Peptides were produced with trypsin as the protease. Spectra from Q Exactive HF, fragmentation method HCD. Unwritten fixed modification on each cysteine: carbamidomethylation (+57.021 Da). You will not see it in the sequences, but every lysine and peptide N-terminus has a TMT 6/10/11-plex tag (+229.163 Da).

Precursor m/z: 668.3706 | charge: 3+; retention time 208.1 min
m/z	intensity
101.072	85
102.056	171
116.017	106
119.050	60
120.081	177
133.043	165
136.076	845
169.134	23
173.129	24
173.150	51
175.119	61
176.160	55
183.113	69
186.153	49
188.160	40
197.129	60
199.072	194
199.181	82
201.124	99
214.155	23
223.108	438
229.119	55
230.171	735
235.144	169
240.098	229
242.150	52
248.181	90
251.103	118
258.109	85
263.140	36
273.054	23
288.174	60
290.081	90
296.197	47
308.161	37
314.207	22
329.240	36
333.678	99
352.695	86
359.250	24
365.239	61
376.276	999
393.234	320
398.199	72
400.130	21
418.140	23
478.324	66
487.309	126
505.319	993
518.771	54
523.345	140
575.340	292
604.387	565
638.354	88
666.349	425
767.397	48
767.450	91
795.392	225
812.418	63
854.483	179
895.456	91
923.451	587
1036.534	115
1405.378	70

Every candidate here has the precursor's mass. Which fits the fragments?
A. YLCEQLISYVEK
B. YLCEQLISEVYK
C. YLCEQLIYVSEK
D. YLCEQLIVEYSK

Choice A (YLCEQLISYVEK).

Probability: 0.99
Marked peaks: 376.28 is y1 | 505.32 is y2 | 604.39 is y3 | 767.45 is y4 | 854.48 is y5 | 393.23 is b1 | 666.35 is b3 | 795.39 is b4 | 923.45 is b5 | 1036.53 is b6 | 359.25 is y1-NH3 | 487.31 is y2-H2O | 365.24 is a1 | 478.32 is a2 | 638.35 is a3 | 767.40 is a4 | 895.46 is a5 | 173.13 is internal IS-CO | 183.11 is internal IS-H2O | 201.12 is internal IS | 214.16 is internal QL-CO | 223.11 is internal SY-CO | 229.12 is internal VE | 235.14 is internal YV-CO | 240.10 is internal EQ-H2O | 242.15 is internal QL | 251.10 is internal SY | 258.11 is internal EQ | 263.14 is internal YV | 290.08 is internal CE | 296.20 is internal LIS-H2O | 314.21 is internal LIS | 400.13 is internal CEQ-H2O | 418.14 is internal CEQ | 101.07 is imm Q | 102.06 is imm E | 133.04 is imm C(cam) | 136.08 is imm Y | 230.17 is cleaved tag